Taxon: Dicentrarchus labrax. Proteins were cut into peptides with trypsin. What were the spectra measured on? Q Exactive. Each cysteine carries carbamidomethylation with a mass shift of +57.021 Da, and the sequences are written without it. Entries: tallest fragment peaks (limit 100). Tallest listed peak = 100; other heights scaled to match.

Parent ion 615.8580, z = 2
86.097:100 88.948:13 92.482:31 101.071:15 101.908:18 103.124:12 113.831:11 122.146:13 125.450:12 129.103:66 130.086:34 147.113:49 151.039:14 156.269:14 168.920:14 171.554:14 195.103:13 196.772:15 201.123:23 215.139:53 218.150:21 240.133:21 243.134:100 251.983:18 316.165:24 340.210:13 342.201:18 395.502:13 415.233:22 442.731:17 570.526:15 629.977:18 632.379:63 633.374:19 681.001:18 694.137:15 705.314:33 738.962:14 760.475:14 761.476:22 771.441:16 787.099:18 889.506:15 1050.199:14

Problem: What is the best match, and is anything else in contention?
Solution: IEVEKPFAVAK (99%)

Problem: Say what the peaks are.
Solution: 86.097 -> L/I immonium, 129.103 -> y(1)-H2O, 130.086 -> y(1)-NH3, 147.113 -> y(1), 201.123 -> y(2)-NH3, 215.139 -> a(2), 218.150 -> y(2), 243.134 -> b(2), 316.165 -> int. PFA, 342.201 -> b(3), 415.233 -> int. PFAV, 632.379 -> y(6), 760.475 -> y(7), 889.506 -> y(8)

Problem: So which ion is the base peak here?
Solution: The signal at m/z 86.097 corresponds to L/I immonium, namely the immonium ion of leucine or isoleucine.

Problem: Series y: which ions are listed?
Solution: y1, y2, y6, y7 and y8.

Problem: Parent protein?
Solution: Peptidyl-prolyl cis-trans isomerase (ppib, A0A8P4KK39), residues 205 to 215.